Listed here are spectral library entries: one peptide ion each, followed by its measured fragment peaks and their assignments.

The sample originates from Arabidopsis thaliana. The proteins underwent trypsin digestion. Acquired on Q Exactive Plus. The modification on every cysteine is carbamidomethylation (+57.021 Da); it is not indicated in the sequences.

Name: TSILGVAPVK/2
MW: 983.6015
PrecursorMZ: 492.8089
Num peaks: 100
101.071 3
102.055 5
110.071 9
114.055 3
116.071 5
120.080 35
127.087 3
128.107 5
129.103 33 y_1-H2O
130.065 8
130.086 15 y_1-NH3
136.076 34
143.082 5
143.118 6
147.112 32 y_1
155.081 5
157.097 3
157.134 5
159.092 13
159.112 7
161.092 21 a_2
169.098 3
169.133 7
170.059 3
171.076 8 b_2-H2O
171.112 4
173.094 7
173.127 100
175.087 4
175.119 15
185.164 12
187.108 4
189.088 26 b_2
197.127 7
199.180 13
201.087 4
201.122 20
207.113 4
213.159 5
215.139 4
219.150 3
221.091 14
223.135 6
226.154 4
227.138 22
227.175 5
228.134 6 internal GVA
233.164 4
234.144 7
235.108 8
239.112 4
240.136 3
244.164 29
249.158 3
251.150 4
258.145 4
270.122 8
270.181 3 internal LGV
280.167 4
284.160 39 b_3-H2O
288.136 3
292.130 10
302.172 12 b_3
320.160 3
325.226 3
326.206 6 y_3-NH3
343.232 53 y_3
345.176 5
352.196 5
411.228 9
412.201 4
414.269 21 y_4
439.197 7
451.265 3
510.276 3
511.278 4
513.335 4 y_5
516.293 13
530.266 3
538.270 3
539.264 3
548.286 12
549.273 4
570.365 60 y_6
643.366 4
650.318 8
661.358 22
663.363 15
664.355 10
683.451 48 y_7
713.327 5
760.430 14
763.421 3
781.422 4
782.437 11
796.536 14 y_8
819.456 4
820.453 4
873.537 3
883.545 3 y_9
Confidence: secure

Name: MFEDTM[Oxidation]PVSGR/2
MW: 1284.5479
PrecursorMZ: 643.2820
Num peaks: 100
101.071 6
102.056 5 E immonium
104.053 19 M immonium
110.071 8
112.088 3 R-NH3 immonium
115.087 3
120.080 23 F immonium
129.102 23
130.065 3
130.086 5
132.081 5
136.075 21
147.112 9
155.081 4
157.134 3
158.092 6 y_1-NH3
159.092 6
173.127 3
175.119 34 y_1
181.098 4
185.093 3
187.108 11 internal VS
187.144 8
197.093 3
197.130 3 internal PV
199.180 3
201.122 4
206.099 20
207.105 3
210.025 3
214.117 4
215.100 4
215.140 4
227.173 5
232.140 6 y_2
242.151 5
243.107 4
244.164 4
249.124 6 internal FE-CO
249.158 3
251.120 100 a_2
262.150 3
277.119 8 internal FE
279.117 25 b_2
286.148 8
292.130 4
319.169 19 y_3
328.116 3
392.143 5 internal FED
399.236 5
408.153 5 b_3
416.260 3
418.240 3 y_4
475.151 3
494.267 4
498.263 4 y_5-NH3
515.292 67 y_5
523.183 4 b_4
595.276 4
598.334 7 y_6-CH4SO
600.337 3
604.855 5
608.327 4
609.353 3
610.783 3
611.279 5 precursor-CH4SO++
624.231 3 b_5
625.312 3
626.411 5
635.294 3
645.345 4
662.324 9 y_6
679.352 4
699.384 13
707.419 3
708.420 3
750.390 6
762.382 3
763.378 16 y_7
803.377 4
814.397 20
815.412 7
833.400 3
869.470 3
870.493 3
871.486 5
878.410 17 y_8
880.419 3
925.428 6
942.524 3
943.447 31 y_9-CH4SO
945.468 3
964.477 9
965.498 4
989.429 5 y_9-H2O
996.473 5
1007.452 27 y_9
1015.479 4
1090.514 7 y_10-CH4SO
1154.518 6 y_10
Confidence: secure

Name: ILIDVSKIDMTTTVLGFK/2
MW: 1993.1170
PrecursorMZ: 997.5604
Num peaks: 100
102.055 4
110.071 11
120.080 47 F immonium
126.055 5
129.066 3
129.103 56 y_1-H2O
130.086 15 y_1-NH3
136.076 22
138.054 5
141.101 9
147.112 28 y_1
155.117 8
157.132 4
159.092 8
169.097 8 internal VS-H2O
171.111 3 internal LG
175.119 20
183.112 4 internal TV-H2O
183.149 5
185.128 4
185.164 4 internal VL-CO
187.106 4 internal VS
199.180 56 a_2
200.138 27
201.122 9 internal TV
211.143 9
213.160 9 internal VL
215.140 8
216.134 23 internal SK
219.149 3
226.118 4
227.102 7
227.173 100 b_2
228.134 10
229.118 15 internal ID
242.185 3 internal KI
243.132 3
244.092 4
254.148 4
274.189 3
282.180 9
284.124 4
286.138 4
294.182 14 y_2
300.193 4
315.199 6 internal VSK
328.184 27 internal IDV
339.161 4
340.259 12 b_3
342.204 22
343.201 4
351.203 53 y_3
404.225 4
411.222 3
413.278 9
415.214 9 internal IDVS
441.266 34 internal LIDV
455.282 37 b_4
464.286 37 y_4
509.331 3
526.352 13
528.305 5
543.315 11
554.357 15 b_5
563.349 12 y_5
606.282 3
631.272 3
641.381 5 b_6
656.401 4
664.401 9 y_6
698.385 4
720.372 3
748.341 3
765.445 3 y_7
769.479 4 b_7
770.918 4
827.926 3 y_15++
866.485 11 y_8
882.550 17 b_8
883.573 3
884.471 11 y_16++
1039.500 3
1084.496 4
1110.533 5
1112.581 39 y_10
1113.560 18
1129.591 4
1225.637 40 y_11
1226.669 20
1353.715 14 y_12
1354.755 9
1396.615 3
1440.759 35 y_13
1442.781 11
1539.846 10 y_14
1540.821 4
1643.881 4
1644.830 5
1654.874 10 y_15
1655.832 12
Confidence: probable